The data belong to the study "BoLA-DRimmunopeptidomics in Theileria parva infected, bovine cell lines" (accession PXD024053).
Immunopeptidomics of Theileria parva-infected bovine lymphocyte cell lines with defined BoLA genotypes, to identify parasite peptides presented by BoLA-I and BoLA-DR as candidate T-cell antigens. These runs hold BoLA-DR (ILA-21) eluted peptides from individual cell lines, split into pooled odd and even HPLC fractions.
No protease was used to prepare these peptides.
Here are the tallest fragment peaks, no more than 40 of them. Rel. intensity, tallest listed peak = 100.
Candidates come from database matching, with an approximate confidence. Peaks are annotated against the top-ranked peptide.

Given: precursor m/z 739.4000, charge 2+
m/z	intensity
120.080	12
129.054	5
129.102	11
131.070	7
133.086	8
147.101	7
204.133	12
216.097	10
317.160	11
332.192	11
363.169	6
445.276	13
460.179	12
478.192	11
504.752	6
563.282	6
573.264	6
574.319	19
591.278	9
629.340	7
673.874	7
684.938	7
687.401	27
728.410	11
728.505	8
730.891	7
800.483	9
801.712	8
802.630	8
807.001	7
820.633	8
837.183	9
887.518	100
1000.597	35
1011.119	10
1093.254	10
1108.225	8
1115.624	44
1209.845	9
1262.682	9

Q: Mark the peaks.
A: 204.13 y2 +KG, 332.19 y3 +Q, 445.28 y4 +I, 574.32 y5 +E, 687.40 y6 +L, 800.48 y7 +I, 887.52 y8 +S, 1000.60 y9 +I, 1115.62 y10 +D, 1262.68 y11 +F, 216.10 b3 +GGT, 363.17 b4 +F, 478.19 b5 +D, 591.28 b6 +I, 460.18 b5-H2O, 573.26 b6-H2O, 563.28 a6, 730.89 prec-NH3++, 120.08 Imm-F

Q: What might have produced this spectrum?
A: GGTFDISILEIQKG
Confidence in the match: 0.99
Other possibilities: none in contention

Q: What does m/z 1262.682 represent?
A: For m/z 1262.682, the assignment is y11: the last 11 residues (FDISILEIQKG), charge 1+.

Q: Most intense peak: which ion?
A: The identity of the m/z 887.518 peak is y8: the last 8 residues (SILEIQKG), charge 1+.

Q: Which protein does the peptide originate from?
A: Stress-70 protein, mitochondrial (HSPA9, Q3ZCH0), residues 247 to 260.

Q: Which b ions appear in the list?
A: b3, b4, b5 and b6.